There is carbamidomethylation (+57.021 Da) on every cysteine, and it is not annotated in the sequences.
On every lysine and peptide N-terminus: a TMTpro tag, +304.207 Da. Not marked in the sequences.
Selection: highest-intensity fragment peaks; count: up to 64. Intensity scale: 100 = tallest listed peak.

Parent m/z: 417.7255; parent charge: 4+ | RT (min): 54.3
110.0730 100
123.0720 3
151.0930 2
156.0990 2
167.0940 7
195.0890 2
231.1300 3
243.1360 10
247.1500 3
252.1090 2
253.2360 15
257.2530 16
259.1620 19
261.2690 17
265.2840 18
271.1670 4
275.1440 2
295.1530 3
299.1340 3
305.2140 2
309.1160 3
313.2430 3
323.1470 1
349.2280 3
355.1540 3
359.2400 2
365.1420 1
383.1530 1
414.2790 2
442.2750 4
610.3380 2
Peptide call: HEAGDIMGGHAIR, fairly high
Precursor mass error: +11.7 ppm
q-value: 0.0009
Organism: Cricetulus griseus
Neutral mass: 1666.873 Da
Stretches of unproven order: A3-M7, G8-H10, A11-R13
What each peak is: 359.24: y3; 610.34: y6; 275.14: y11^4+; 442.28: b1; 414.28: a1; 167.09: int. GH-28; 195.09: int. GH; 252.11: int. GGH; 323.15: int. GGHA; 110.07: imm H; 305.21: whole tag

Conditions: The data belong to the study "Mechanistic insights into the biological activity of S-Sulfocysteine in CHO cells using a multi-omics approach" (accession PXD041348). This one is from Cricetulus griseus. Experimental condition: run type: fraction series; strain: CHO-K1 GS; material: cells; extract: tryptic peptides, high pH reversed-phase fraction; fraction: fraction 2. The peptides come from proteins digested with trypsin. Note that the instrument was timsTOF Pro.